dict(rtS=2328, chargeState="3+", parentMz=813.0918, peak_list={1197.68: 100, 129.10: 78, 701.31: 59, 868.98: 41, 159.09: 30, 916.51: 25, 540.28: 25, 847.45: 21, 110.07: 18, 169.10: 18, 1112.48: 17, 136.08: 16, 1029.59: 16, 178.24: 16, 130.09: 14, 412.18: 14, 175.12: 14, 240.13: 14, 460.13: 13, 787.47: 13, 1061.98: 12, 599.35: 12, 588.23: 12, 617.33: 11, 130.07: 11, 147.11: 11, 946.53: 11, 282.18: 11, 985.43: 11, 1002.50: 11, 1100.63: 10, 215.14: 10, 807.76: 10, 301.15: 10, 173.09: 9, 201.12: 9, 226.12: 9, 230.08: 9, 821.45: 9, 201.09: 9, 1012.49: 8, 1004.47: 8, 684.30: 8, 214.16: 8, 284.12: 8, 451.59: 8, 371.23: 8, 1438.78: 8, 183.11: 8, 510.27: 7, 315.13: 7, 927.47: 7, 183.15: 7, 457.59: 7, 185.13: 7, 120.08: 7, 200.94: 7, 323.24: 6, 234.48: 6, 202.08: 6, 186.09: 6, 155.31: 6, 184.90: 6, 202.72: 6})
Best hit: no reliable match

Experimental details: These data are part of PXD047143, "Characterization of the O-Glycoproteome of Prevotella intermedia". The origin of the sample is Prevotella intermedia ATCC 25611 = DSM 20706. Conditions of this sample: strain: ATCC 25611. Digestion enzyme: trypsin. Tandem mass spectra were obtained on Orbitrap Fusion Lumos by means of HCD fragmentation.